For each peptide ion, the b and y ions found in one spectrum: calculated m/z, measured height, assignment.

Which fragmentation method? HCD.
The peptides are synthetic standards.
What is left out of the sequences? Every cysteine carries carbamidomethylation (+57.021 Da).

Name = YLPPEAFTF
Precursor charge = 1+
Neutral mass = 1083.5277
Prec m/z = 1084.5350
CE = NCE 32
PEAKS
166.086 0.01 (y1)
267.134 0.02 (y2)
277.155 0.03 (b2)
374.207 0.01 (b3)
414.202 0.01 (y3)
671.340 0.02 (b6)
711.335 0.08 (y6)
808.388 1.00 (y7)
818.408 0.02 (b7)
919.456 0.01 (b8)
921.472 0.01 (y8)

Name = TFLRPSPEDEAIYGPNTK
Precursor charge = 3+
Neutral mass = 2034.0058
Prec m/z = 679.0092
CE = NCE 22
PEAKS
147.113 0.01 (y1)
248.160 0.01 (y2)
249.123 0.03 (b2)
340.174 0.04 (y6 2+)
362.203 0.01 (y3)
362.207 0.01 (b3)
396.716 0.04 (y7 2+)
400.227 0.01 (b7 2+)
432.235 0.01 (y8 2+)
459.256 0.08 (y4)
464.748 0.01 (b8 2+)
496.756 0.01 (y9 2+)
516.278 0.30 (y5)
518.309 0.03 (b4)
522.261 0.05 (b9 2+)
554.269 0.01 (y10 2+)
586.783 0.21 (b10 2+)
622.301 0.45 (b11 2+)
667.317 0.02 (y12 2+)
678.843 0.29 (b12 2+)
679.341 1.00 (y6)
702.393 0.02 (b6)
759.360 0.01 (y14 2+)
760.375 0.05 (b13 2+)
788.886 0.02 (b14 2+)
792.425 0.14 (y7)
837.410 0.01 (y15 2+)
837.412 0.01 (b15 2+)
863.462 0.06 (y8)
893.952 0.06 (y16 2+)
928.489 0.03 (b8)
944.957 0.01 (b17 2+)
967.486 0.01 (y17 2+)
992.505 0.01 (y9)
1043.516 0.02 (b9)
1107.532 0.01 (y10)
1172.558 0.03 (b10)
1243.595 0.13 (b11)
1356.679 0.03 (b12)

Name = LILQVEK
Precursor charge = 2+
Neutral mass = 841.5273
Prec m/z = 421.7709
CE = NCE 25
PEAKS
147.113 0.06 (y1)
227.175 0.25 (b2)
276.155 0.06 (y2)
308.687 0.03 (y5 2+)
340.259 0.01 (b3)
365.229 0.02 (y6 2+)
375.224 0.09 (y3)
468.318 0.01 (b4)
503.282 0.07 (y4)
616.366 1.00 (y5)
729.451 0.18 (y6)

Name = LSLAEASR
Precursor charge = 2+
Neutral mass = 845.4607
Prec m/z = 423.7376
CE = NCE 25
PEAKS
175.119 0.02 (y1)
201.123 0.40 (b2)
262.151 0.03 (y2)
267.138 0.01 (y5 2+)
314.207 0.05 (b3)
323.680 0.19 (y6 2+)
333.188 0.16 (y3)
367.196 0.03 (y7 2+)
385.245 0.04 (b4)
462.231 0.48 (y4)
514.287 0.01 (b5)
533.268 1.00 (y5)
646.352 0.95 (y6)
733.384 0.78 (y7)